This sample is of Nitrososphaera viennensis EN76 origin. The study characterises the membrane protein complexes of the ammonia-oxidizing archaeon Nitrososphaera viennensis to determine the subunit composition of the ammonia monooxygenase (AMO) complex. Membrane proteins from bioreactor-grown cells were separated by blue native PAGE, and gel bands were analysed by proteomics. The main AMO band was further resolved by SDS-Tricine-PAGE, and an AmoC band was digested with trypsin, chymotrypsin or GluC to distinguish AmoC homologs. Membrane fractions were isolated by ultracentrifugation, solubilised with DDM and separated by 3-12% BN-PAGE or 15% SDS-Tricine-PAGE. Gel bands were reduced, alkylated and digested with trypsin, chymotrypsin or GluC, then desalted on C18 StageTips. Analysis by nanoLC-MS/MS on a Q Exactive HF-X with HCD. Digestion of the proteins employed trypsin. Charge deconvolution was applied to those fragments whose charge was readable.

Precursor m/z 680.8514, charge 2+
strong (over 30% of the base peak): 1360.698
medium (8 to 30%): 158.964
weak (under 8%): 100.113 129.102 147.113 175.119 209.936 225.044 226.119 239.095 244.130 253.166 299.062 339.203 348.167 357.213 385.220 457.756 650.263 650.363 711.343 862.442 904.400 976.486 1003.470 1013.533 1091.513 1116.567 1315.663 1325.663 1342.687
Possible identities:
1. IRDNPDAITW[+3.9949]R	40%
2. other	60%
Fragment annotation: 175.12 [y1]; 253.17 [b2-NH3]; 348.17 [y2-NH3]; 385.22 [b3]; 650.36 [y5]; 711.34 [b6]; 862.44 [y7]; 976.49 [y8]; 1091.51 [y9]; 1360.70 [precursor]